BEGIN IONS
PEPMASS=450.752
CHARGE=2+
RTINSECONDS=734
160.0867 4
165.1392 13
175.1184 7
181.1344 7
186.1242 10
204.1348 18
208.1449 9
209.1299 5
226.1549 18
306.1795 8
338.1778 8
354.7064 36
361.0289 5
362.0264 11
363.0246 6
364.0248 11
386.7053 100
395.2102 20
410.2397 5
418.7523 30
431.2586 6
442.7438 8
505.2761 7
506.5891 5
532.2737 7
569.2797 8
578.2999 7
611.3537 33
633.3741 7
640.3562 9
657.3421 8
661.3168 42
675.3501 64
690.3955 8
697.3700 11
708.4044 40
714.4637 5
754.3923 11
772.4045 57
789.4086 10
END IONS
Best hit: KPPM[Oxidation]GGIGK
Conf.: 99%
Also possible: n/a
Modified residues: oxidation on M4; Molecular formula: C39H69N11O11S; Intensity explained: 72%; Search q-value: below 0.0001; Taxon: Aquifex aeolicus; Observed mass: 899.489 Da
Marked peaks: 186.12 [y2-H2O], 204.13 [y2], 208.14 [b2-H2O], 209.13 [b2-NH3], 226.15 [b2], 306.18 [b3-NH3], 338.18 [y7^2], 354.71 [y8-CH4SO^2], 386.71 [y8^2], 418.75 [p-CH4SO^2], 431.26 [y5], 569.28 [internal PPM[Oxidation]GGI], 578.30 [y6], 611.35 [y7-CH4SO], 633.37 [b7-CH4SO], 675.35 [y7], 690.40 [b8-CH4SO], 697.37 [b7], 708.40 [y8-CH4SO], 754.39 [b8], 772.40 [y8]

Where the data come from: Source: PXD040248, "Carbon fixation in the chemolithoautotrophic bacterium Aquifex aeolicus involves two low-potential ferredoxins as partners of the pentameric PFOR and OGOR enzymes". The sample was obtained from Aquifex aeolicus. Experimental condition: strain: VF5; material: cells; medium: SME mineral medium with thiosulfate under H2/CO2; time: late exponential phase; extract: total protein extract (5% SDS), S-Trap digestion. Protease used: trypsin. Spectra were acquired by HCD fragmentation; the instrument was Q Exactive.